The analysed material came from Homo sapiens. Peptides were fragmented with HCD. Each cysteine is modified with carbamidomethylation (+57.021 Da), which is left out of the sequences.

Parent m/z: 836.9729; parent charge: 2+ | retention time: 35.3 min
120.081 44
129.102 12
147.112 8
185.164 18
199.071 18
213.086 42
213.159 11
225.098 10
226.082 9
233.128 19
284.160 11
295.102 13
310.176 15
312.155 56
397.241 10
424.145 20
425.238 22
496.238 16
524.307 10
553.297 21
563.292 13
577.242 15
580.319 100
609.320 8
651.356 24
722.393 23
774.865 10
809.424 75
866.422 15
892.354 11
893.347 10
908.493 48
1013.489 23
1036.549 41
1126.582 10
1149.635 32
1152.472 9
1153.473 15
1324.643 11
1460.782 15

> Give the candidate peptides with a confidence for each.
VLPDVLQVSAAPPGPRG
Confidence in the match: 0.99

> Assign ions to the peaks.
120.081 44 ?
129.102 12 ?
147.112 8 ?
185.164 18 a2
199.071 18 ?
213.086 42 int PD
213.159 11 b2
225.098 10 ?
226.082 9 ?
233.128 19 ?
284.160 11 ?
295.102 13 ?
310.176 15 ?
312.155 56 int PDV
397.241 10 a4
424.145 20 ?
425.238 22 b4
496.238 16 ?
524.307 10 b5
553.297 21 int PDVLQ
563.292 13 y6-17
577.242 15 ?
580.319 100 y6
609.320 8 ?
651.356 24 y7
722.393 23 y8
774.865 10 ?
809.424 75 y9
866.422 15 ?
892.354 11 ?
893.347 10 ?
908.493 48 y10
1013.489 23 ?
1036.549 41 y11
1126.582 10 ?
1149.635 32 y12
1152.472 9 ?
1153.473 15 ?
1324.643 11 ?
1460.782 15 y15

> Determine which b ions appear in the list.
b2, b4 and b5.

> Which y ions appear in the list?
y6, y7, y8, y9, y10, y11, y12 and y15.

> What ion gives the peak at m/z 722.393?
m/z 722.393 represents y8, namely the last 8 residues (AAPPGPRG), charge 1+.

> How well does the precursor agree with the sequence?
A theoretical m/z of 836.9727 puts the error at +0.3 ppm.